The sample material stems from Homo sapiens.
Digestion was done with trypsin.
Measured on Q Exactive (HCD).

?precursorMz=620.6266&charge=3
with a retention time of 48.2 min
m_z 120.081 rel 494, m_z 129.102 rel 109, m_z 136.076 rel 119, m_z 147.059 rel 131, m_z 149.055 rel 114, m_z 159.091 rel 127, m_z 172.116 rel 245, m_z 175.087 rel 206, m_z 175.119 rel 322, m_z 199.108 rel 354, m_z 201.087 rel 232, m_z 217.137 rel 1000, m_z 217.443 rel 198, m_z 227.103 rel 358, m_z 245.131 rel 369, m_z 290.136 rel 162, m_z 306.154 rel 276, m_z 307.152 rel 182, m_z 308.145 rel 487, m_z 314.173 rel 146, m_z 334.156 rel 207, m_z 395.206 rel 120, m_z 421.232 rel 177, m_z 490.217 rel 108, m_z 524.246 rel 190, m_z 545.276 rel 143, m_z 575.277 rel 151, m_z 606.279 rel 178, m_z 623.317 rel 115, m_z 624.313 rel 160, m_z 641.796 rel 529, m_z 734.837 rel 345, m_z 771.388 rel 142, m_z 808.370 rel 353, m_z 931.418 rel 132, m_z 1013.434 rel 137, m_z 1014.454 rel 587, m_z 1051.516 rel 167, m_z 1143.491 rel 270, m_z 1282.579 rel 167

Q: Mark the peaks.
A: 175.119 y1; 395.206 y3; 524.246 y4; 1051.516 y9; 606.279 y10^2; 1282.579 y11; 641.796 y11^2; 734.837 y12^2; 808.370 y13^2; 245.131 b2; 217.137 a2; 199.108 PE-CO internal; 227.103 PE internal; 334.156 FW internal; 120.081 imm. F; 136.076 imm. Y; 159.091 imm. W

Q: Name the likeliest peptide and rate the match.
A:
1. MLFWAC[+57.0215]STNKPEGYR [0.99]